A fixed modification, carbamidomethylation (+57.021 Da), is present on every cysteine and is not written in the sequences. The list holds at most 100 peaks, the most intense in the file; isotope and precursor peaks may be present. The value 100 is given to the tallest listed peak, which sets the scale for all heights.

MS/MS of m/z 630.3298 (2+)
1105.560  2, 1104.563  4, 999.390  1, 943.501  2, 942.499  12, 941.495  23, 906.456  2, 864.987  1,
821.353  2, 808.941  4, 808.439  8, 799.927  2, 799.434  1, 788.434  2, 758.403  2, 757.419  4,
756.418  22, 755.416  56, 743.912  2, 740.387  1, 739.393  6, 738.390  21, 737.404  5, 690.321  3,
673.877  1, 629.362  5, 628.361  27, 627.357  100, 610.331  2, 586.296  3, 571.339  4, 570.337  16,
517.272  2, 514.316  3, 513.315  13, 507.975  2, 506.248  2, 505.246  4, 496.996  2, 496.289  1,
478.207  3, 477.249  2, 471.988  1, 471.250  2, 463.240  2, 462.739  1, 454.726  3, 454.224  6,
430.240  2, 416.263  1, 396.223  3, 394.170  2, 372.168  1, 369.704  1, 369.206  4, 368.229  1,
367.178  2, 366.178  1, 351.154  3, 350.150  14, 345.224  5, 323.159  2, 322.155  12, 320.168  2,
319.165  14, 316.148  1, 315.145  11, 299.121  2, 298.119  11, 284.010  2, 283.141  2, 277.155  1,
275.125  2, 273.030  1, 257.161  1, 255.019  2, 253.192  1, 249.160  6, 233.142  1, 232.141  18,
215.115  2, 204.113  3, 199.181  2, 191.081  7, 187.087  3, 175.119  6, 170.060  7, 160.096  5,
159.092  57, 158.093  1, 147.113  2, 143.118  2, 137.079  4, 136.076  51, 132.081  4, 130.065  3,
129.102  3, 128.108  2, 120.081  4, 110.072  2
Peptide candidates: {"(+42.01)-LYWQGGPALGR": 0.99}
PTMs: acetylation on the N-terminus; Elemental formula: C59H86N16O15; Mass error: -0.6 ppm; Intensity explained: 80%; Protein match: CD70 antigen (CD70, P32970); Position in protein: 73-83; Measured neutral mass: 1258.645 Da; Residues the ladder does not order: none
Peak annotations: y1 at 175.119 | y2 at 232.141 | y3 at 345.224 | y4 at 416.263 | y5 at 513.315 | y5 2+ at 257.161 | y6 at 570.337 | y7 at 627.357 | y8 at 755.416 | y9 at 941.495 | y9 2+ at 471.250 | y10 at 1104.563 | b2 at 319.165 | b3 at 505.246 | b5 at 690.321 | y1-NH3 at 158.093 | y2-NH3 at 215.115 | y5-NH3 at 496.289 | y6-NH3 2+ at 277.155 | y7-NH3 at 610.331 | y8-NH3 at 738.390 | y9-NH3 2+ at 462.739 | a1 at 128.108 | a3 at 477.249 | int. GGPA at 283.141 | int. WQ at 315.145 | int. YW-CO at 322.155 | int. YW at 350.150 | int. WQG at 372.168 | int. YWQ at 478.207 | imm(Y) at 136.076 | imm(W) at 159.092 | imm(Y) 13C at 137.079 | imm(W) 13C at 160.096 | y2 13C at 233.142 | int. WQ 13C at 316.148 | b2 13C at 320.168 | int. YW-CO 13C at 323.159 | int. YW 13C at 351.154 | y9-NH3 2+ 13C at 463.240 | b3 13C at 506.248 | y5 13C at 514.316 | y6 13C at 571.339 | y7 13C at 628.361 | y7 13C2 at 629.362 | y8-NH3 13C at 739.393 | y8 13C at 756.418 | y8 13C2 at 757.419 | y9 13C at 942.499 | y9 13C2 at 943.501 | y10 13C at 1105.560

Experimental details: The specimen is from Homo sapiens. Peptides were generated by digestion with trypsin. Fragmented by HCD.